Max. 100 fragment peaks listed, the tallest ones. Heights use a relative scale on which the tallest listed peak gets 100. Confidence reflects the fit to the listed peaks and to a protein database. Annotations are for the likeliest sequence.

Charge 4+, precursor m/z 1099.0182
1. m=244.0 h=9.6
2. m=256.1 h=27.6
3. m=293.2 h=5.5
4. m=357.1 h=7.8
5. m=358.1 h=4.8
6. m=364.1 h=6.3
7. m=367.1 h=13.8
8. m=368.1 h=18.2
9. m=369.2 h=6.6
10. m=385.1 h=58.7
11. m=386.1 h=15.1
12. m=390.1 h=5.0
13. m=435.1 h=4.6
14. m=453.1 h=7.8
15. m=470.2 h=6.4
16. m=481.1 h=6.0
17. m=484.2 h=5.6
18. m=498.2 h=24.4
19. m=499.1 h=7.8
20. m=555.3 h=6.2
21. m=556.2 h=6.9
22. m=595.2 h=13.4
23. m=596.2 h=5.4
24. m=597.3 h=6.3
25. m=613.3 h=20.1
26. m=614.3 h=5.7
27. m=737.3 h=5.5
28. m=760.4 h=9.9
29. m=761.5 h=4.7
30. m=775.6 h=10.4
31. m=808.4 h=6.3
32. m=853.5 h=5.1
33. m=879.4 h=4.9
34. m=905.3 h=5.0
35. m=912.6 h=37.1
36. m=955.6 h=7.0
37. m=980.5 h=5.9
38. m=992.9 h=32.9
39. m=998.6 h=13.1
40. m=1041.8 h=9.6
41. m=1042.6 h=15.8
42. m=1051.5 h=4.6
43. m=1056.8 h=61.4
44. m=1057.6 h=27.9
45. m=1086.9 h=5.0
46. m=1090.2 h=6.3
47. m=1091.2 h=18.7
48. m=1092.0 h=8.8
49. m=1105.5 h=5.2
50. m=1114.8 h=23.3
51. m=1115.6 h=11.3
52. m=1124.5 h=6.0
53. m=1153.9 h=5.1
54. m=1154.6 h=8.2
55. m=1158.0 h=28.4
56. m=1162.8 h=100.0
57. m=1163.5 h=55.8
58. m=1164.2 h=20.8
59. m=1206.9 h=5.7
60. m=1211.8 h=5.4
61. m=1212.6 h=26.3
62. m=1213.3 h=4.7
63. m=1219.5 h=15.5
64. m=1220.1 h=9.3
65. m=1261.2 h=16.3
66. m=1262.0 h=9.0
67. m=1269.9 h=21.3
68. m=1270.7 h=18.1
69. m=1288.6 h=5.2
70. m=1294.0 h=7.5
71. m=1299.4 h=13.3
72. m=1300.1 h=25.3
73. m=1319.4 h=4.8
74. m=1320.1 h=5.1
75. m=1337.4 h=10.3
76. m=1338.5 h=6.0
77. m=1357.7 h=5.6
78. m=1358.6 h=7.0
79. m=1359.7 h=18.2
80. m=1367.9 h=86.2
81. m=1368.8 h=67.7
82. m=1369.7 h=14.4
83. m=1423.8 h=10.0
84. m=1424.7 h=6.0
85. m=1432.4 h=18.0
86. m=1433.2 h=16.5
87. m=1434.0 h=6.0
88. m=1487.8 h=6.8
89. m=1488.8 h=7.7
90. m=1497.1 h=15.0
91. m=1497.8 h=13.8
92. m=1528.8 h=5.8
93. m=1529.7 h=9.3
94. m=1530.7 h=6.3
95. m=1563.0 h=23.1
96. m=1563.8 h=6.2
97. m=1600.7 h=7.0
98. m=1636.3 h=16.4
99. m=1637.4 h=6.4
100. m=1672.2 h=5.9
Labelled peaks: y4 = 597.3, y16++ = 992.9, y17++ = 1056.8, y19++ = 1162.8, y19+++ = 775.6, y20++ = 1219.5, y21++ = 1269.9, y23++ = 1367.9, y23+++ = 912.6, y24++ = 1432.4, y25++ = 1497.1, y26+++ = 1041.8, y27++ = 1636.3, y27+++ = 1091.2, y28+++ = 1114.8, y32+++ = 1299.4, b2 = 256.1, b3 = 385.1, b4 = 498.2, b5 = 613.3, b6 = 760.4, y6-NH3 = 808.4, y23-H2O++ = 1358.6, b3-H2O = 367.1, b3-NH3 = 368.1, b5-H2O = 595.2, b7-H2O = 905.3, a3 = 357.1, b3-NH3 isotope = 369.2, b3 isotope = 386.1, b4 isotope = 499.1, b5 isotope = 614.3, b6 isotope = 761.5
First choice: (+27.99)-LNEIDFYEAFMEEPVTIPDKPNSEEEIVNFVEEHRR (moderate)
Neutral mass: 4392.044 Da

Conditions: The sample was prepared from Homo sapiens. Sample conditions: material: skeletal muscle biopsy; clinical group: healthy (no neuromuscular disorder); extract: whole tissue protein lysate, tryptic digest. Proteins were subjected to digestion with trypsin. Spectra were recorded on Orbitrap Fusion Lumos using HCD fragmentation. The fragment scans are low resolution (about ±0.5 m/z).